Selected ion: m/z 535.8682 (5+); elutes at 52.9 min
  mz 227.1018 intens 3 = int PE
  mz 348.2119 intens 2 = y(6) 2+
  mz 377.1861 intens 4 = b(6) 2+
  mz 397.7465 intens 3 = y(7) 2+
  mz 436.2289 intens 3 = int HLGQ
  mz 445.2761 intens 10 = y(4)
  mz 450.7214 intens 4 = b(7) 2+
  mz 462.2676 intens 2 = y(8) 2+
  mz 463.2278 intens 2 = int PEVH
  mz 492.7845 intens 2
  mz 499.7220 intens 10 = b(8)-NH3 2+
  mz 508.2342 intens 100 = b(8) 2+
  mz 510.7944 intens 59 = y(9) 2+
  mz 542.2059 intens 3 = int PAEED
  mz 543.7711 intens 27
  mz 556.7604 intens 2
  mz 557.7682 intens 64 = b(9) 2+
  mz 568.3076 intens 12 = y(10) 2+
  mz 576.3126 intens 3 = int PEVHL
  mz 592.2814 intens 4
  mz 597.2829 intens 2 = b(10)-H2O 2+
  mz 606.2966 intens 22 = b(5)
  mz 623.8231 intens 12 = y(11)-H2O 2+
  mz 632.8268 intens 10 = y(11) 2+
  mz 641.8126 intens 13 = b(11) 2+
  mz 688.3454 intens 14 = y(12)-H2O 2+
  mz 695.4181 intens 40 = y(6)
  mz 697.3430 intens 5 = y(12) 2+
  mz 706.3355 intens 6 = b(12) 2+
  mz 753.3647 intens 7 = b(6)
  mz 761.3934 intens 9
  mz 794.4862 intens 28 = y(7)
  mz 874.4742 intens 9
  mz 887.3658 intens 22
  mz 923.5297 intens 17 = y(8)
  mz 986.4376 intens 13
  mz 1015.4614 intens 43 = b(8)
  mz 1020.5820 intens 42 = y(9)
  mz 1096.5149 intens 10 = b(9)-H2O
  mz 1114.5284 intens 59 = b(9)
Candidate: KPQDHFFDVPAEEDPEVHLGQLK (99%)
PTMs: none | Calculated monoisotopic mass: 2674.3027 Da | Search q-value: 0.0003 | Stretches of unproven order: K1-H5, P10-A11, H18-L19, G20-K23

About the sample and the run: The material is from Solanum tuberosum. The study examines how the potato immune regulator StBPA1 controls pattern-recognition receptor signalling and resistance to bacterial wilt and late blight. This run is an in vitro kinase assay in which recombinant GST-StBPA was incubated with the MBP-StBAK1 kinase domain, and phosphorylation sites on StBPA were mapped by LC-MS/MS. Sample conditions: material: recombinant protein (GST-StBPA) in vitro kinase reaction; treatment: MBP-StBAK1 kinase domain. Proteins were digested with trypsin. Instrument = Q Exactive.